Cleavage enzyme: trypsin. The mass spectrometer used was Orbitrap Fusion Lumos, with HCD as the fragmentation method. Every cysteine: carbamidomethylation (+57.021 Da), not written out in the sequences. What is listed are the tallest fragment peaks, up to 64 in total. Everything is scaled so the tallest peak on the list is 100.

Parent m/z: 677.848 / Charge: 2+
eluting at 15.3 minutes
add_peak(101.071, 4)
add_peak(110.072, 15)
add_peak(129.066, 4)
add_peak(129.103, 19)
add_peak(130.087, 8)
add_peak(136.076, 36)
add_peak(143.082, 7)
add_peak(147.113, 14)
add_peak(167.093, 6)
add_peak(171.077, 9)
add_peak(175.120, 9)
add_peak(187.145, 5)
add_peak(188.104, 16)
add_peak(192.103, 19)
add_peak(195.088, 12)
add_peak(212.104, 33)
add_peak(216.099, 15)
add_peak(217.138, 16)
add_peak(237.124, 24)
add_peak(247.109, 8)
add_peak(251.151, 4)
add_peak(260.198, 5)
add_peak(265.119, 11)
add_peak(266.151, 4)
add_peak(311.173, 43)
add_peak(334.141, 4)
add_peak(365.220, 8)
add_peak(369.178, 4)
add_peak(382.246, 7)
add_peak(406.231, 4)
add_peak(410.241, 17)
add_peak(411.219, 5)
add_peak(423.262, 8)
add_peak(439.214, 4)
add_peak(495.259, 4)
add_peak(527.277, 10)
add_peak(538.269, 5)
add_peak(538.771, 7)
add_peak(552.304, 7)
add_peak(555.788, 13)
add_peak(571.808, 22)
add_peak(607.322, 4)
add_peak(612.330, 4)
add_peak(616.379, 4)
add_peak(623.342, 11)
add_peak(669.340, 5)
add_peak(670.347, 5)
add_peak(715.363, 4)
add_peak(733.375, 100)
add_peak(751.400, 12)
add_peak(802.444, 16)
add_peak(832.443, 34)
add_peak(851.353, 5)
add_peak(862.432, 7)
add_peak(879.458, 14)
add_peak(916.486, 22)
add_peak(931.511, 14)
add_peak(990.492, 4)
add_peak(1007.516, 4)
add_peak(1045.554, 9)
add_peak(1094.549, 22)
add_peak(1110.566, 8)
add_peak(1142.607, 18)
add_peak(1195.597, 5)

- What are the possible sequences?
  {"MIGHNGEINTIR": 0.99}

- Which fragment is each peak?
  - y1, 175.120
- y5, 616.379
- y7, 802.444
- y8, 916.486
- y9^2, 527.277
- y10, 1110.566
- y10^2, 555.788
- y11^2, 612.330
- b4, 439.214
- a2, 217.138
- a4, 411.219
- parent-NH3^2, 669.340
- imm H, 110.072

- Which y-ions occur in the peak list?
  y1, y5, y7, y8, y9, y10 and y11.

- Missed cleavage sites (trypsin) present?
  It has none.

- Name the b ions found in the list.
  b4.